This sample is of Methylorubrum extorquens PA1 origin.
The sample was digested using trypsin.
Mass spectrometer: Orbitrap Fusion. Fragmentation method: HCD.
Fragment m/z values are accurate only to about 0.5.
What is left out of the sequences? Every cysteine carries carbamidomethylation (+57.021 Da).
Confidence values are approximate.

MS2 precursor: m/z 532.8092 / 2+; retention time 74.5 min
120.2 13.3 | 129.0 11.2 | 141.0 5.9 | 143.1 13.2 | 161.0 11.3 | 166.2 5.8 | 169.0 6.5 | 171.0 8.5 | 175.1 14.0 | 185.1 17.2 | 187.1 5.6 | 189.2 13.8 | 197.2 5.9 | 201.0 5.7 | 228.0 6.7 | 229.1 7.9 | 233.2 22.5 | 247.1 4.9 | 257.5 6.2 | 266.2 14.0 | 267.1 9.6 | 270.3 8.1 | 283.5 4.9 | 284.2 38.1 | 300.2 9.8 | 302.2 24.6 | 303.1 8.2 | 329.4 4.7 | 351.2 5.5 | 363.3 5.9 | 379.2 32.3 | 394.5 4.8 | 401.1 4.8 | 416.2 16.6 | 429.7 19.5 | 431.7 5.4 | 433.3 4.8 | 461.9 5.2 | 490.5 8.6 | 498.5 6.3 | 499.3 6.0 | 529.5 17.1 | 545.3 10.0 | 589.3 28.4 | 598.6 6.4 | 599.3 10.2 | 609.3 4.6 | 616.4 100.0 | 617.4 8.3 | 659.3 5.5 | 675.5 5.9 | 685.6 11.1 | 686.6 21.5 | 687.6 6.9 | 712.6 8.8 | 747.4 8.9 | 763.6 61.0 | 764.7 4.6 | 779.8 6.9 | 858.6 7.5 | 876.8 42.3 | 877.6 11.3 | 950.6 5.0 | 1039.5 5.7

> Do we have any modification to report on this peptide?
Modifications to report: none.

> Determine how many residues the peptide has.
Number of residues: 9.

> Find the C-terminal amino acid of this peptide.
It is arginine (R).

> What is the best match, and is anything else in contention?
1. STLFSLIQR | 99%

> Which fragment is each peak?
- 616.4: y5
- 763.6: y6
- 876.8: y7
- 284.2: b3-H2O
- 302.2: b3
- 529.5: y4
- 416.2: y3
- 175.1: y1
- 189.2: b2
- 120.2: imm(F)
- 877.6: y7 iso1
- 171.0: b2-H2O
- 617.4: y5 iso1
- 858.6: y7-H2O
- 598.6: y5-H2O
- 764.7: y6 iso1